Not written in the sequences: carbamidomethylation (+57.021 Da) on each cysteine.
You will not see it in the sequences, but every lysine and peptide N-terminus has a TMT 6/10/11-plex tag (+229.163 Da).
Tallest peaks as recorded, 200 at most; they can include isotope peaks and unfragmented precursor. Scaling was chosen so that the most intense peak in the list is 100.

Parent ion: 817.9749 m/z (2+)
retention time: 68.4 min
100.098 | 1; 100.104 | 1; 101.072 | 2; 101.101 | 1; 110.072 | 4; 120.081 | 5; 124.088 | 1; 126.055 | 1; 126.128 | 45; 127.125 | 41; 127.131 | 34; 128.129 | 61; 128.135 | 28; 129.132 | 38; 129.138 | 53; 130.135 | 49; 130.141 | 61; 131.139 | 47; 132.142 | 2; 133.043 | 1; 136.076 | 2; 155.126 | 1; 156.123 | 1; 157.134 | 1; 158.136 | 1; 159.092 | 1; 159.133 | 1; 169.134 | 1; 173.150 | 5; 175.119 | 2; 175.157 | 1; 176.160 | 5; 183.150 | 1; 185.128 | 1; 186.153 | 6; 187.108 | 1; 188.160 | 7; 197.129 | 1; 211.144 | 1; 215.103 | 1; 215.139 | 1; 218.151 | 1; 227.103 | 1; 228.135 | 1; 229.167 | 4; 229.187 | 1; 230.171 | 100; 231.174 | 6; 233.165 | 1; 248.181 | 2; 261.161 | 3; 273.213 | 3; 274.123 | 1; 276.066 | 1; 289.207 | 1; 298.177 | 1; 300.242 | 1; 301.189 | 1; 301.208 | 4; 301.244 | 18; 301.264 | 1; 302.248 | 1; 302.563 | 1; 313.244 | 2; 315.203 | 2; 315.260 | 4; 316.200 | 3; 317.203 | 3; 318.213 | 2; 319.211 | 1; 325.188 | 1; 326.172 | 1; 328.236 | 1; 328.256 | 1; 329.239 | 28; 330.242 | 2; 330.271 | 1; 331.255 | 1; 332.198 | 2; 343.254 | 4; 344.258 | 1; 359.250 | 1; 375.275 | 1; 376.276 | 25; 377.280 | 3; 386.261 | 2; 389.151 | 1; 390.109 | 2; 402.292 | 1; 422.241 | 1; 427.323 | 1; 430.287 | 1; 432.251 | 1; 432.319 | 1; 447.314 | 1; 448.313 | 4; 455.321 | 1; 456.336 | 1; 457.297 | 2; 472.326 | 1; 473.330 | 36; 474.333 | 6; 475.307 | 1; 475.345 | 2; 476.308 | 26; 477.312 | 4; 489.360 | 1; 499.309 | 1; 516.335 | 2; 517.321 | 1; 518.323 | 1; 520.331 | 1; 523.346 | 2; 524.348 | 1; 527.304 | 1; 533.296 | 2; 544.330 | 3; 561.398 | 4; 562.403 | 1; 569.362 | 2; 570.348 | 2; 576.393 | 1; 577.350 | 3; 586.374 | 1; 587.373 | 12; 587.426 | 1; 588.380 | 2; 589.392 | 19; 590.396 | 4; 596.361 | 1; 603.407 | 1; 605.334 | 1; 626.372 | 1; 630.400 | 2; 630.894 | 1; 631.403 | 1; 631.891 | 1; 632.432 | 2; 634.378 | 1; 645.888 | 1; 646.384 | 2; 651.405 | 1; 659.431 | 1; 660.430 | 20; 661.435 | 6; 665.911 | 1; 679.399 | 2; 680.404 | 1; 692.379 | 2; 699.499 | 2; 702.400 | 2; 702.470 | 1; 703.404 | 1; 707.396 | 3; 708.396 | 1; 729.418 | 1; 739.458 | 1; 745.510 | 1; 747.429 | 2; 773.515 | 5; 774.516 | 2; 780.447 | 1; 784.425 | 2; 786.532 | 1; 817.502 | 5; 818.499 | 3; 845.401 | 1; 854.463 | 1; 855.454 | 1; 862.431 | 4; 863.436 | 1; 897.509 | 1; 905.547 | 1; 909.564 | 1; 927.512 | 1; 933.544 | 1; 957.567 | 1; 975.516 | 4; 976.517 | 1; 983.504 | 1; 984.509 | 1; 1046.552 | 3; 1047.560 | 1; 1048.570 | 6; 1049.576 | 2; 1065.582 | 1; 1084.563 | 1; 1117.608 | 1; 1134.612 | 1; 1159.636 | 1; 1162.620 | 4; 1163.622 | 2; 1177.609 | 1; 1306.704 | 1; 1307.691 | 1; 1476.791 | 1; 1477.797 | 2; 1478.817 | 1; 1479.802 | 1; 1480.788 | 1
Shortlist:
* VFLALCDNPK | almost certain
PTMs: only the fixed ones
Elemental formula: C69[13C]8H125N15[15N]2O19S
Monoisotopic mass: 1633.9267 Da
Bond coverage: 9 of 9
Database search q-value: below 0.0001
From protein: Protein unc-45 homolog B (Unc45b, Q8CGY6)
Location: 656-665
Neutral mass: 1633.935 Da
Stretches of unproven order: none
Fragment matches:
120.081: Imm-F
126.128: reporter ion
127.125: reporter ion
127.131: reporter ion
128.129: reporter ion
128.135: reporter ion
129.132: reporter ion
129.138: reporter ion
130.135: reporter ion
130.141: reporter ion
131.139: reporter ion
132.142: reporter ion 13C
133.043: Imm-C(cam)
157.134: int(LA-CO)
185.128: int(LA)
230.171: tag ion
231.174: tag ion 13C
233.165: int(FL-CO)
261.161: int(FL)
274.123: int(LC)
276.066: int(CD)
301.244: a1
302.248: a1 13C
329.239: b1
330.242: b1 13C
332.198: int(FLA)
359.250: y1-NH3
376.276: y1
377.280: y1 13C
389.151: int(LCD)
390.109: int(CDN)
448.313: a2
455.321: y2-H2O
473.330: y2
474.333: y2 13C
476.308: b2
477.312: b2 13C
561.398: a3
562.403: a3 13C
569.362: y3-H2O
570.348: y3-NH3
587.373: y3
588.380: y3 13C
589.392: b3
590.396: b3 13C
632.432: a4
660.430: b4
661.435: b4 13C
702.400: y4
703.404: y4 13C
773.515: b5
774.516: b5 13C
845.401: y5-NH3
862.431: y5
863.436: y5 13C
905.547: a6
933.544: b6
975.516: y6
976.517: y6 13C
1046.552: y7
1047.560: y7 13C
1048.570: b7
1049.576: b7 13C
1159.636: y8
1162.620: b8
1163.622: b8 13C
1306.704: y9

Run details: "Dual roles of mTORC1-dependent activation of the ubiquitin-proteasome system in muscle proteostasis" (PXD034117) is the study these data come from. The sample was taken from Mus musculus. Peptides were produced with trypsin as the protease. Spectrometer: Q Exactive HF.